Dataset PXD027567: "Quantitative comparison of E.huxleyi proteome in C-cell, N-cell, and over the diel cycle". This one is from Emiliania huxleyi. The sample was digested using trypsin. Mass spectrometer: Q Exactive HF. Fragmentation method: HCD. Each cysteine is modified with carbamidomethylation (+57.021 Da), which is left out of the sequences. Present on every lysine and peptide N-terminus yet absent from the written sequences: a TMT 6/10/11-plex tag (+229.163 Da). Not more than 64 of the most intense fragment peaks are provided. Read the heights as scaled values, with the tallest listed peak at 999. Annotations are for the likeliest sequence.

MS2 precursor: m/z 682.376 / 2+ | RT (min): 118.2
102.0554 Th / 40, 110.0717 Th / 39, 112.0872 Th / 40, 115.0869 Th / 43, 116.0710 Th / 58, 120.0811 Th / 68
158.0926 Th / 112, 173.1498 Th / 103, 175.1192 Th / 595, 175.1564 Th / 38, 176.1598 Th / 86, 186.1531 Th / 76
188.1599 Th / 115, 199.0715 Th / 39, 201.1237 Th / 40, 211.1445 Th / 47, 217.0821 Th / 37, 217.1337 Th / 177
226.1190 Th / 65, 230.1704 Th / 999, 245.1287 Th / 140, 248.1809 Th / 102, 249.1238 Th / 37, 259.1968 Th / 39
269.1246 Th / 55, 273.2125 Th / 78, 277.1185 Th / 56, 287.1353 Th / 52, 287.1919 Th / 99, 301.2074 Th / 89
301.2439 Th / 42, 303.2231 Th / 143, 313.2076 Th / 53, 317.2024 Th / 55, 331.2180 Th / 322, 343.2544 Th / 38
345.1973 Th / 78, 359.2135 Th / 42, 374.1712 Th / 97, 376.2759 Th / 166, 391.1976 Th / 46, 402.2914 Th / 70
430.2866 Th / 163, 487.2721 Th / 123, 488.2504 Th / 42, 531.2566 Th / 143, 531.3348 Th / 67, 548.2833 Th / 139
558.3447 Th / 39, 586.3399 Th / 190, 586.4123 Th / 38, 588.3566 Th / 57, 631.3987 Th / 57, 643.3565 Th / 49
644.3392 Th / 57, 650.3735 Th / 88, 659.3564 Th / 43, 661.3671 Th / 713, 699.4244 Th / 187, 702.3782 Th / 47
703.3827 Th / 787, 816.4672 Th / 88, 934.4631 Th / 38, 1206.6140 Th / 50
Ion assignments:
175.1192 y1 +R
548.2833 y4 +PFE
661.3671 y5 +I
934.4631 y8 +TGD
331.2180 b1 +T
430.2866 b2 +V
531.3348 b3 +T
588.3566 b4 +G
703.3827 b5 +D
816.4672 b6 +I
158.0926 y1-NH3
287.1353 y2-NH3
531.2566 y4-NH3
643.3565 y5-H2O
644.3392 y5-NH3
303.2231 a1
402.2914 a2
201.1237 internal VT
211.1445 internal IP
217.1337 internal PF-CO
245.1287 internal PF
249.1238 internal FE-CO
277.1185 internal FE
374.1712 internal PFE
102.0554 imm. E
112.0872 imm. R-NH3
120.0811 imm. F
230.1704 intact tag
Candidate: TVTGDIPFER
Confidence in the match: 0.99
Calculated monoisotopic mass: 1362.7346 Da | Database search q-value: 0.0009 | Source protein: Peptidyl-prolyl cis-trans isomerase (EMIHUDRAFT_363813, R1FDT9) | Protein positions: 184-193 | Order not fixed by the main ion series: P7-E9